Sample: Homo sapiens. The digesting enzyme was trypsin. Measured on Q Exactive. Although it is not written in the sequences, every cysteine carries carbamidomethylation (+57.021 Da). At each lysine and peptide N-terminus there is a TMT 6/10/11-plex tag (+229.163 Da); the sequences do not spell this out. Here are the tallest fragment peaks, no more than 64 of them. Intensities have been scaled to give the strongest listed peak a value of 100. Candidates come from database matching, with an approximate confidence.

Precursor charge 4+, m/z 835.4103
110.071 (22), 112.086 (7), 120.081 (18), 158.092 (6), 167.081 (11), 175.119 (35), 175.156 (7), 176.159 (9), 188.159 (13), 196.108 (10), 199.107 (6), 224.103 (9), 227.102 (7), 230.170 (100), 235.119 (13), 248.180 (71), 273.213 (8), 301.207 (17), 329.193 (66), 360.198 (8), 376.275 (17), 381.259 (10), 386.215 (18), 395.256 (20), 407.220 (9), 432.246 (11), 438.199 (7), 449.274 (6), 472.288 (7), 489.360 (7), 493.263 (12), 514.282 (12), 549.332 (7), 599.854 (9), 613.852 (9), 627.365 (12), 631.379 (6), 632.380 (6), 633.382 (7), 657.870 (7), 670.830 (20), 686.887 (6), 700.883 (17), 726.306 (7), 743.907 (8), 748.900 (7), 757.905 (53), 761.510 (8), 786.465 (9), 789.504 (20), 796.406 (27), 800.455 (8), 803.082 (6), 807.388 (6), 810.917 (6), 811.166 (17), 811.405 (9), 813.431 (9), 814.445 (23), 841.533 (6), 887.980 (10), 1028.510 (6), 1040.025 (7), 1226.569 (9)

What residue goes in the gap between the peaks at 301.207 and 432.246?
The gap is 131.039, which matches methionine (M), residue mass 131.040.

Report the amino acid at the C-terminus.
R, that is, arginine.

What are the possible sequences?
#1 AMKPPGGESSNLFGS[Phospho]PEEATPSSRPNR (confidence 98%)

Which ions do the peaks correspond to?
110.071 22 ?
112.086 7 imm(R-NH3)
120.081 18 imm(F)
158.092 6 y1-NH3
167.081 11 ?
175.119 35 y1
175.156 7 ?
176.159 9 ?
188.159 13 ?
196.108 10 ?
199.107 6 int(TP)
224.103 9 ?
227.102 7 int(PE)
230.170 100 cleaved tag
235.119 13 ?
248.180 71 ?
273.213 8 a1
301.207 17 b1
329.193 66 ?
360.198 8 ?
376.275 17 ?
381.259 10 ?
386.215 18 y3
395.256 20 b3²⁺
407.220 9 y7²⁺
432.246 11 b2
438.199 7 int(PPGGE)
449.274 6 ?
472.288 7 ?
489.360 7 ?
493.263 12 y9²⁺
514.282 12 ?
549.332 7 b7²⁺
599.854 9 ?
613.852 9 b8²⁺
627.365 12 ?
631.379 6 ?
632.380 6 ?
633.382 7 ?
657.870 7 ?
670.830 20 y12²⁺
686.887 6 ?
700.883 17 b10²⁺
726.306 7 ?
743.907 8 ?
748.900 7 b11-H2O²⁺
757.905 53 b11²⁺
761.510 8 a3
786.465 9 ?
789.504 20 b3
796.406 27 y7-NH3
800.455 8 ?
803.082 6 ?
807.388 6 y15-H3PO4²⁺
810.917 6 parent-H3PO4⁴⁺
811.166 17 parent-H3PO4⁴⁺ M+1
811.405 9 ?
813.431 9 y7
814.445 23 b12²⁺
841.533 6 ?
887.980 10 b13²⁺
1028.510 6 ?
1040.025 7 ?
1226.569 9 y11-NH3

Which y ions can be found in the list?
y1, y3, y7, y9 and y12.

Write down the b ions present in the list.
b1, b2, b3, b7, b8, b10, b11, b12 and b13.

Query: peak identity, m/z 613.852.
The signal at m/z 613.852 corresponds to b8²⁺, namely the first 8 residues (AMKPPGGE), charge 2+.

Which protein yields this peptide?
Jupiter microtubule associated homolog 2 (JPT2, Q9H910), residues 16 to 42.